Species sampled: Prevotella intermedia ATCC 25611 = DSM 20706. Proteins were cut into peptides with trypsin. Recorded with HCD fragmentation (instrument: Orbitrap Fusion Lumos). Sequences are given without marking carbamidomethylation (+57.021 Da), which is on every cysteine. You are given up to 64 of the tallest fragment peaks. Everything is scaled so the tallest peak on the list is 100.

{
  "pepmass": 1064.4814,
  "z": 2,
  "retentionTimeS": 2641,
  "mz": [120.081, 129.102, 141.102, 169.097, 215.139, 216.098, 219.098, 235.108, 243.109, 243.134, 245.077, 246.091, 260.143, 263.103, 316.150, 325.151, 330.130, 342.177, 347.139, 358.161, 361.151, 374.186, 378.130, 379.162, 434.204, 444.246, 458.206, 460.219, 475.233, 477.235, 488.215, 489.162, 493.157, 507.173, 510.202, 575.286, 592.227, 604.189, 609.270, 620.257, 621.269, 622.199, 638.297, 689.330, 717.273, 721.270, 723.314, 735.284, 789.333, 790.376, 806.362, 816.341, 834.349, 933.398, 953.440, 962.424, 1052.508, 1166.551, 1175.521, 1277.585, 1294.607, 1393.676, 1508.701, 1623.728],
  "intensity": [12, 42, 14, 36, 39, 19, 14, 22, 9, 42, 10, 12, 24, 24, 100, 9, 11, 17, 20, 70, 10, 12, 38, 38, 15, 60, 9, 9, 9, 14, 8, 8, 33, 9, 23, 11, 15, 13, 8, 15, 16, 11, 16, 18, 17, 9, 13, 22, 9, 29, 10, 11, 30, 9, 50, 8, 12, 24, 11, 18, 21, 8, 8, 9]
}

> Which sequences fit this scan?
LEDFDDVQNVYTNMKPAE, probability 99%

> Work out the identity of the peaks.
120.081 (F immonium) | 141.102 (int PA-CO) | 169.097 (int PA) | 215.139 (a2) | 216.098 (int TN) | 219.098 (y2) | 235.108 (int DF-CO) | 243.109 (int QN) | 243.134 (b2) | 245.077 (int ED) | 246.091 (int NM) | 260.143 (int MK) | 263.103 (int DF) | 316.150 (y3) | 330.130 (int DDV) | 342.177 (int VQN) | 347.139 (int TNM) | 358.161 (b3) | 361.151 (int YTN-H2O) | 374.186 (int NMK) | 378.130 (int DFD) | 379.162 (int YTN) | 444.246 (y4) | 475.233 (int TNMK) | 493.157 (int DFDD) | 507.173 (int EDFD) | 510.202 (int YTNM) | 575.286 (y5) | 620.257 (b5) | 689.330 (y6) | 717.273 (b6-H2O) | 735.284 (b6) | 790.376 (y7) | 806.362 (a7) | 816.341 (b7-H2O) | 834.349 (b7) | 953.440 (y8) | 1052.508 (y9) | 1166.551 (y10) | 1175.521 (b10) | 1277.585 (y11-NH3) | 1294.607 (y11) | 1393.676 (y12) | 1508.701 (y13) | 1623.728 (y14)

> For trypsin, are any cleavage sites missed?
Zero missed sites.

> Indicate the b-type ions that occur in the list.
b2, b3, b5, b6, b7 and b10.

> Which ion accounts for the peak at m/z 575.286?
m/z 575.286 is labelled y5, which refers to the last 5 residues (MKPAE), charge 1+.